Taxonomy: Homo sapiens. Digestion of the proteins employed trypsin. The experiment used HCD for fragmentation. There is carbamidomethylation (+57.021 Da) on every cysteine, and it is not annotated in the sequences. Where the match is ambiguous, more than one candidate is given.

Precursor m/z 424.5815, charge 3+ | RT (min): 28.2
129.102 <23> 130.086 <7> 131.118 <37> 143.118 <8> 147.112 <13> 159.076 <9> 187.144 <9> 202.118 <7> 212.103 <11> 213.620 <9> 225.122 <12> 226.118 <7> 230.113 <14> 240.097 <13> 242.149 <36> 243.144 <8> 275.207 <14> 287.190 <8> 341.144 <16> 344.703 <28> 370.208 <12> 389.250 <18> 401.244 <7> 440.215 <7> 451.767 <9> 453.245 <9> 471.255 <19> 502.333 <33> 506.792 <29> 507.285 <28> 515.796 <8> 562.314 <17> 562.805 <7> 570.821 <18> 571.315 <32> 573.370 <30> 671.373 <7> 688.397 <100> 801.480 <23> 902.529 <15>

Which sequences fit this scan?
LQQTLN[Deamidated]ALNKK 99%

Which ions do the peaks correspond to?
129.102  y1-18
130.086  y1-17
147.112  y1
202.118  internal QT-28
212.103  internal QT-18
225.122  b2-17
230.113  internal QT
242.149  b2
243.144  internal NK
275.207  y2
287.190  y5^2
344.703  y6^2
370.208  b3
389.250  y3
401.244  y7^2
451.767  y8^2
453.245  b4-18
471.255  b4
502.333  y4
506.792  y9-18^2
507.285  y9-17^2
515.796  y9^2
570.821  y10-18^2
571.315  y10-17^2
573.370  y5
671.373  y6-17
688.397  y6
801.480  y7
902.529  y8

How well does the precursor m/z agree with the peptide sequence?
Computed m/z 424.5821, giving -1.4 ppm error.

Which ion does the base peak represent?
At m/z 688.397 the ion is y6, which denotes the last 6 residues (NALNKK), charge 1+.

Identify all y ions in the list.
y1, y2, y3, y4, y5, y6, y7, y8 and y9.

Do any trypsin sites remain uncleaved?
1 skipped, after K10.